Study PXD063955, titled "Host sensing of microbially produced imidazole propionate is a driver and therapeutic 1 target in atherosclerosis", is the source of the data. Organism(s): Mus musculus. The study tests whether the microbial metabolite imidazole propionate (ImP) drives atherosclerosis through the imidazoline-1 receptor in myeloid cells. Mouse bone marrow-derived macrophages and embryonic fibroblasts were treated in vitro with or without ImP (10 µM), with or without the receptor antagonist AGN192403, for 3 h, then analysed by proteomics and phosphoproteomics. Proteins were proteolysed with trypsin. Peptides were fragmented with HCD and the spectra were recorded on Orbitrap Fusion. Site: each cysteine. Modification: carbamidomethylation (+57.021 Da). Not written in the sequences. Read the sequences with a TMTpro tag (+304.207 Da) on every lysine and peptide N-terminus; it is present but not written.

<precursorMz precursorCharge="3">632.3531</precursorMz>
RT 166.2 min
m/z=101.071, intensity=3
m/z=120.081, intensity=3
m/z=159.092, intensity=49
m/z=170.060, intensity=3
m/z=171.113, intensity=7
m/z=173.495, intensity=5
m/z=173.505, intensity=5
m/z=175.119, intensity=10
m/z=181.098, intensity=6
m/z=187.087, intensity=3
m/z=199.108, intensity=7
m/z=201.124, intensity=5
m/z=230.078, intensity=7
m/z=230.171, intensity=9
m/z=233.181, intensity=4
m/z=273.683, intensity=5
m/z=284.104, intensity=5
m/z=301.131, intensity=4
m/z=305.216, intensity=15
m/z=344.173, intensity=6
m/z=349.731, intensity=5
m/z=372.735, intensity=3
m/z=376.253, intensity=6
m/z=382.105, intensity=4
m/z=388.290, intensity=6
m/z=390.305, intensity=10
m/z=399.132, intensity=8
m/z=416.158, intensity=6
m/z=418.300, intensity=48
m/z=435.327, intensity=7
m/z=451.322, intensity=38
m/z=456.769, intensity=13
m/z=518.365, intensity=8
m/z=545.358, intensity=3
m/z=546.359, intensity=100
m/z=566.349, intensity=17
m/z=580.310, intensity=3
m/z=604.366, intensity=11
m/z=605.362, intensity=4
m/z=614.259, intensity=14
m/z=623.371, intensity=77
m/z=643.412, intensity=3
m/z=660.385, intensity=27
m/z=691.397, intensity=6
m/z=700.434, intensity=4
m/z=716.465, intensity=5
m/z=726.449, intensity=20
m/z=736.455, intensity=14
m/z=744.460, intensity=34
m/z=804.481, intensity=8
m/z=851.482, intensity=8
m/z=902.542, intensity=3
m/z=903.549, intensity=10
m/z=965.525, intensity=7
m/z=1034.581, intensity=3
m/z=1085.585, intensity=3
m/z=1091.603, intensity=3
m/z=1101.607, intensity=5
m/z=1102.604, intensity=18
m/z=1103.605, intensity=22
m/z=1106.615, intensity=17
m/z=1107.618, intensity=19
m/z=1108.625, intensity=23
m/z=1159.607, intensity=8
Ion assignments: 101.071 -> imm. Q, 159.092 -> imm. W, 171.113 -> int. LG, 181.098 -> int. PT-H2O, 199.108 -> int. PT, 230.078 -> int. ND, 301.131 -> int. WN, 305.216 -> cleaved tag, 390.305 -> a1, 416.158 -> int. WND, 418.300 -> b1, 451.322 -> y1, 518.365 -> a2, 546.359 -> b2, 566.349 -> y2, 605.362 -> y3-H2O, 614.259 -> int. PTWND, 623.371 -> y3, 643.412 -> b3, 716.465 -> a4, 726.449 -> b4-H2O, 736.455 -> y4, 744.460 -> b4, 851.482 -> y5, 965.525 -> y6, 1159.607 -> b7
Peptide: LQPTWNDLGDK
Match confidence: 99%
Modifications: only the fixed ones; Elemental formula: C73[13C]14H137N17[15N]4O25; Calculated mass: 1894.0446 Da; Share of listed intensity explained: 63%; Bonds covered: 10 of 10; Protein: Thioredoxin domain-containing protein 5 (Txndc5, Q91W90); Position in protein: 81-91; Protein's organism: Mus musculus; Neutral mass: 1894.037 Da; Residues the ladder does not order: none